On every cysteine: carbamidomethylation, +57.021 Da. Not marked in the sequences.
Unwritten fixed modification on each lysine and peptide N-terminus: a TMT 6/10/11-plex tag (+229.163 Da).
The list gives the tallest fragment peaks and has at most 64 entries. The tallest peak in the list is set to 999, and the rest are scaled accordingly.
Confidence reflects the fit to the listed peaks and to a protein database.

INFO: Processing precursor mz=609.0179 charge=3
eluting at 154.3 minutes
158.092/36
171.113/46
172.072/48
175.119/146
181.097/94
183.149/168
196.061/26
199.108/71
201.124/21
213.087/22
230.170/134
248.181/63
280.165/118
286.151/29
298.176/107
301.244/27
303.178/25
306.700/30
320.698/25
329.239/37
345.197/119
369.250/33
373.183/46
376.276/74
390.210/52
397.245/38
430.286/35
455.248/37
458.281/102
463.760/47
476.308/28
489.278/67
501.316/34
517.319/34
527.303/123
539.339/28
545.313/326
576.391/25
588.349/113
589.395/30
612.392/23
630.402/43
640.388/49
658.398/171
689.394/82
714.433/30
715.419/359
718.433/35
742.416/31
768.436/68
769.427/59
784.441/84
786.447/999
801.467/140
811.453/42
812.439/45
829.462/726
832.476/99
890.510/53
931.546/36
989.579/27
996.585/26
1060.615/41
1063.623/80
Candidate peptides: {"DLSIGNPIPTVVSGAR": 0.99}
PTMs: only the fixed ones; Explained intensity: 79%; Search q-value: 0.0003; Protein match: SR-related and CTD-associated factor 4 (SCAF4, O95104)
Explained peaks: 158.092 y1-NH3; 171.113 int(IG); 172.072 int(GN); 175.119 y1; 181.097 int(PT-H2O); 199.108 int(PT); 201.124 int(LS); 230.170 whole tag; 280.165 int(PTV-H2O); 286.151 y3-NH3; 298.176 int(PTV); 303.178 y3; 345.197 b1; 373.183 y4-NH3; 390.210 y4; 397.245 int(PTVV); 430.286 a2; 458.281 b2; 489.278 y5; 517.319 a3; 527.303 b3-H2O; 545.313 b3; 588.349 y6; 630.402 a4; 640.388 b4-H2O; 658.398 b4; 689.394 y7; 715.419 b5; 768.436 y8-H2O; 769.427 y8-NH3; 786.447 y8; 801.467 a6; 811.453 b6-H2O; 812.439 b6-NH3; 829.462 b6; 996.585 y10
Probable co-eluting peptide: VFLENVIR, 2+, precursor 609.87. Ions: 476.308 b2; 501.316 y4; 589.395 b3; 718.433 b4; 832.476 b5; 890.510 y7; 931.546 b6

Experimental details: Material from Homo sapiens was analysed. Experimental condition: material: lung tissue; clinical group: never-smoker lung adenocarcinoma without EGFR or ALK alteration; extract: tryptic peptides, high-pH reversed-phase fraction, global proteome; fraction: 5. Proteolytic enzyme: trypsin. Mass spectrometer: Q Exactive. Fragmentation method: HCD.